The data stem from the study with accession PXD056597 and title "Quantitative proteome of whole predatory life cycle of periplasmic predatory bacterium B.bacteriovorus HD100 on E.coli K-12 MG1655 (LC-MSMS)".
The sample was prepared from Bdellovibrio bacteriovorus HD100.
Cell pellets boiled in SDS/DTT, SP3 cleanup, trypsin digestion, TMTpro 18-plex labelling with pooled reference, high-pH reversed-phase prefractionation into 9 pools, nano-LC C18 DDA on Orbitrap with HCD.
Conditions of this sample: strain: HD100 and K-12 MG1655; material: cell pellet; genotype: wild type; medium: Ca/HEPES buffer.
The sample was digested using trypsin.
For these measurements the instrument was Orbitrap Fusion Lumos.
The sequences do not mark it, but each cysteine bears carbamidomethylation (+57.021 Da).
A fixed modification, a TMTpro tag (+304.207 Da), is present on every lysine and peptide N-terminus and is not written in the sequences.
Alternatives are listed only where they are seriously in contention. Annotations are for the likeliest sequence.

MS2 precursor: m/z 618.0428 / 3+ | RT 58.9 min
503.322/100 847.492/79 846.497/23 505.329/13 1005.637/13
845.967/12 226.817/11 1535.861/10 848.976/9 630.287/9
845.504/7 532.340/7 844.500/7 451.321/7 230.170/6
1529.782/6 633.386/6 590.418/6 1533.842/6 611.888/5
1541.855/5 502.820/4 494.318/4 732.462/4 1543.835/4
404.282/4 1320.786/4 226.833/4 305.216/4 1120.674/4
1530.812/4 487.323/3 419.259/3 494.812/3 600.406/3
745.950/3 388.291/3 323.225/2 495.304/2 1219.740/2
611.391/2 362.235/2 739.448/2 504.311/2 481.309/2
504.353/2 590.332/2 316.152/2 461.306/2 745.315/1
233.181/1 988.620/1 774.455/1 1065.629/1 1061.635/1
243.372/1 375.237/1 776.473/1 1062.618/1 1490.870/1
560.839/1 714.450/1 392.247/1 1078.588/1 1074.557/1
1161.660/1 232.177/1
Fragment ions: 375.24 is y3, 1005.64 is y6, 503.32 is y6++, 1120.67 is y7, 560.84 is y7++, 1219.74 is y8, 1320.79 is y9, 1490.87 is y11, 745.95 is y11++, 362.24 is b1, 419.26 is b2, 532.34 is b3, 633.39 is b4, 732.46 is b5, 847.49 is b6, 739.45 is b9++, 988.62 is y6-NH3, 494.32 is y6-H2O++, 494.81 is y6-NH3++, 714.45 is b5-H2O, 504.35 is a3, 316.15 is internal TVD, 305.22 is tag ion
Proposed sequence: GGITVDPTKLSR (secure)
Chemical formula: C69[13C]14H144N18[15N]4O24; Monoisotopic mass: 1851.1075 Da; Precursor mass error: -0.5 ppm; Explained intensity: 56%; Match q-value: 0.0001; Source protein: Glutamate dehydrogenase (Bd0717, Q6MPX2)